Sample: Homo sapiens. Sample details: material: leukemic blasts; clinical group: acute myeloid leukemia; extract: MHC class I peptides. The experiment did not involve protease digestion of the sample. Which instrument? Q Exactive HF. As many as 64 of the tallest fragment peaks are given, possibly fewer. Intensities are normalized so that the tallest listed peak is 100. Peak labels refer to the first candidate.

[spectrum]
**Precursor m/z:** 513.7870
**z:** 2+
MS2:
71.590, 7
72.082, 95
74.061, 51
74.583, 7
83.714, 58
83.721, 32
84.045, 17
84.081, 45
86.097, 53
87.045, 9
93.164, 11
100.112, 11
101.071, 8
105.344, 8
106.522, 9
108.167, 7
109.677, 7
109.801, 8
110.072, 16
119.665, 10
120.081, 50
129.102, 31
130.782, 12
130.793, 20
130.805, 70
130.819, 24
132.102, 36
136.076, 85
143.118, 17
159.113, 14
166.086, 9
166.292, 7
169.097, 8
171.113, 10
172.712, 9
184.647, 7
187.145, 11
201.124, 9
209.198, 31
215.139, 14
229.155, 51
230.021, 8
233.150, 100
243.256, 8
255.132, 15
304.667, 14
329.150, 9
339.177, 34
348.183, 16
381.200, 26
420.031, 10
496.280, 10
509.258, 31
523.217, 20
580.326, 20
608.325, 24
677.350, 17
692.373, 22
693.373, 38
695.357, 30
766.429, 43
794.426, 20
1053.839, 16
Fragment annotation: imm. V 72.08 | imm. T 74.06 | imm. Q-NH3 84.05 | imm. L/I 86.10 | imm. Q 101.07 | imm. H 110.07 | y1 132.10 | y2-H2O 215.14 | y2 233.15 | b4++ 255.13 | b5++ 304.67 | b6-H2O++ 339.18 | b6++ 348.18 | b3 381.20 | b4 509.26 | b5 608.33 | b6-H2O 677.35 | b6 695.36 | a7 766.43 | b7 794.43
Peptide matches:
  RSHQVSVTL (99%)
Modifications: none
Formula: C43H75N15O14
Precursor error: -2.3 ppm
Intensity explained: 43%
Cleavages seen: 6 of 8
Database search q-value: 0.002
Protein: E3 ubiquitin-protein ligase TRIM38 (TRIM38, O00635)
Protein positions: 288-296
Organism: Homo sapiens
Residues the ladder does not order: R1-H3